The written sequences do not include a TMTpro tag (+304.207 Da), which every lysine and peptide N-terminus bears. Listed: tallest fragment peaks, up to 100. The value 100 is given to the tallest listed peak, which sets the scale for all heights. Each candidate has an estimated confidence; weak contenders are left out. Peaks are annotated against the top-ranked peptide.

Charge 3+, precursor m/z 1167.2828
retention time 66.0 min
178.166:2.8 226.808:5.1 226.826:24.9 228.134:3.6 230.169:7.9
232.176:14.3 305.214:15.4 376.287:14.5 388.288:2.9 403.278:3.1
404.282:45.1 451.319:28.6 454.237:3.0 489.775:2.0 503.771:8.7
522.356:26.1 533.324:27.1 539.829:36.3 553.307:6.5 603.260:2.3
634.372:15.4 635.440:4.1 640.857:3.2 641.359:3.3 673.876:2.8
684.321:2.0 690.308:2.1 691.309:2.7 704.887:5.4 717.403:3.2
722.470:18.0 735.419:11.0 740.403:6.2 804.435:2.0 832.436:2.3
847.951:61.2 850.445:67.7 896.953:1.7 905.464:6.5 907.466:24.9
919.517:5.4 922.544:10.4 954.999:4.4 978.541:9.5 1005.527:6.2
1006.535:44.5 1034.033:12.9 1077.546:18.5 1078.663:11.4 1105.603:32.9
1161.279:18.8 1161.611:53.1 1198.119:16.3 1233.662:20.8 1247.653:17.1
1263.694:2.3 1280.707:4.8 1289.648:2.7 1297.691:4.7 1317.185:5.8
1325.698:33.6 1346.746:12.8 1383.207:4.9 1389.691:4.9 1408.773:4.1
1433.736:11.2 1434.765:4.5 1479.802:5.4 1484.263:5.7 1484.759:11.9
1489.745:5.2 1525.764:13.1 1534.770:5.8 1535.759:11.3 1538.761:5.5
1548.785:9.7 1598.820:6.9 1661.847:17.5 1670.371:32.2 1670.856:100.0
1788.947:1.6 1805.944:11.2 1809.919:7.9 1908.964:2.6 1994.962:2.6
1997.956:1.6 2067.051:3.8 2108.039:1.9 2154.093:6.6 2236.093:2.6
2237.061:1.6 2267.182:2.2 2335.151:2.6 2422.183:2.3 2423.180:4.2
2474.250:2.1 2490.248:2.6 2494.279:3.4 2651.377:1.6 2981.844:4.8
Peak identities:
451.319,y1+ +K
522.356,y2+ +A
635.440,y3+ +I
722.470,y4+ +S
922.544,y6+ +AE
539.829,y7++ +R
1280.707,y9+ +SD
640.857,y9++
1408.773,y10+ +Q
704.887,y10++
1479.802,y11+ +A
740.403,y11++
804.435,y12++ +Q
847.951,y13++ +S
1809.919,y14+ +D
905.464,y14++
954.999,y15++ +V
1005.527,y16++ +T
2067.051,y17+ +G
1034.033,y17++
2154.093,y18+ +S
1077.546,y18++
2267.182,y19+ +L
1198.119,y20++ +Q
2494.279,y21+ +V
1247.653,y21++
1325.698,y23++ +GV
1383.207,y24++ +D
1433.736,y25++ +T
1484.263,y26++ +T
1548.785,y27++ +E
404.282,b1+ +V
533.324,b2+ +E
634.372,b3+ +T
735.419,b4+ +T
850.445,b5+ +D
907.466,b6+ +G
1006.535,b7+ +V
1105.603,b8+ +V
1233.662,b9+ +Q
1346.746,b10+ +L
1805.944,b15+
2422.183,b21+
1289.648,b22++ +R
1389.691,b24++ +AE
1489.745,b26++ +SI
1263.694,y9-NH3+
896.953,y14-NH3++
1317.185,y23-NH3++
717.403,b4-H2O+
832.436,b5-H2O+
376.287,a1+
978.541,a7+
1161.279,p-H2O+++
1161.611,p-NH3+++
228.134,internal-VQ
305.214,whole tag
641.359,y9++ M+1
1484.759,y26++ M+1
2423.180,b21+ M+1
Shortlist:
#1 VETTDGVVQLSGTVDSQAQSDRAESIAK: high, 99%
Molecular formula: C134[13C]14H249N37[15N]4O55; Calculated monoisotopic mass: 3498.8299 Da; Error: -0.9 ppm; Cleavages seen: 25 of 27; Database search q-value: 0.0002; Precursor neutral mass: 3498.827 Da; Order not shown by the fragments: S20-D21, A23-E24

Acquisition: The enzyme used for digestion was trypsin. Analysis was carried out on Orbitrap Fusion Lumos.